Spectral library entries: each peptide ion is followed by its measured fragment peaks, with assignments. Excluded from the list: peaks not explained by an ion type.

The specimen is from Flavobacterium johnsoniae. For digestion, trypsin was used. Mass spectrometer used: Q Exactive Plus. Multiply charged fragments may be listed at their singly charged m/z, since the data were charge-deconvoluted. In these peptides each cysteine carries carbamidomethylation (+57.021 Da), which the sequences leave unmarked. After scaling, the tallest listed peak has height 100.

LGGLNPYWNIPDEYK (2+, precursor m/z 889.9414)
1438.67:13 = y11
1324.62:100 = y10
1128.57:5 = b10
1064.51:20 = y8
1015.51:5 = b9
878.42:18 = y7
764.38:6 = y6
719.84:6 = y11(2+)
674.33:6 = int(PYWNI)
651.30:54 = y5
455.26:12 = b5
438.23:7 = b5-NH3
427.27:4 = a5
342.18:9 = int(GGLN)
342.13:3 = int(PDE)
341.22:3 = b4
313.22:13 = a4
310.18:8 = y2
Chance of being right: 0.99

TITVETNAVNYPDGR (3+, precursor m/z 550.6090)
820.39:14 = y7
721.33:97 = y6
704.30:13 = y6-NH3
607.29:16 = y5
444.22:33 = y4
427.19:8 = y4-NH3
298.18:7 = b3-H2O
232.14:46 = y2
215.14:22 = b2
201.12:13 = int(TV)
187.14:73 = a2
175.12:14 = y1
173.13:21 = int(TV-CO)
171.11:5 = int(AV)
158.09:5 = y1-NH3
143.12:15 = int(AV-CO)
136.08:100 = imm Y
Chance of being right: 0.99